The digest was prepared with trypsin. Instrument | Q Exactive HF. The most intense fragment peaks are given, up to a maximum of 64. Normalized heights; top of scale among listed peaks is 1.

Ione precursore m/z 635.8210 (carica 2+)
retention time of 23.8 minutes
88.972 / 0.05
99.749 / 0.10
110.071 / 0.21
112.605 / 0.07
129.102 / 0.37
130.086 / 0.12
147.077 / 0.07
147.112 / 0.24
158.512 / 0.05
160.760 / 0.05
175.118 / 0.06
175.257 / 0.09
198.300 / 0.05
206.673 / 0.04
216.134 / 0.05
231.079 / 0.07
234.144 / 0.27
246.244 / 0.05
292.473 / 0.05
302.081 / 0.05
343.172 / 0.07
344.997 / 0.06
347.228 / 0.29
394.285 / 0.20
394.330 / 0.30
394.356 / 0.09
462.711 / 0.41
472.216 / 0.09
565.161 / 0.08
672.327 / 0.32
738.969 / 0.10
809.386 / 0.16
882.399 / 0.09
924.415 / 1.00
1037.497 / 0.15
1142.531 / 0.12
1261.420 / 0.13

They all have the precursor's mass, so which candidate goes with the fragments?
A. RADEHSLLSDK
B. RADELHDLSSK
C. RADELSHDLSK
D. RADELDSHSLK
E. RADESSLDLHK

Best fit: C
The matched b and y ions number 4 for A, 5 for B, 10 for C, 6 for D and 3 for E.

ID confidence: 0.99
Annotation: 924.415 [b8] | 462.711 [b8²⁺] | 129.102 [y1-H2O] | 672.327 [b6] | 347.228 [y3] | 234.144 [y2] | 147.112 [y1] | 110.071 [immonium H] | 809.386 [b7] | 1037.497 [b9] | 130.086 [y1-NH3] | 472.216 [b4] | 343.172 [b3] | 216.134 [y2-H2O]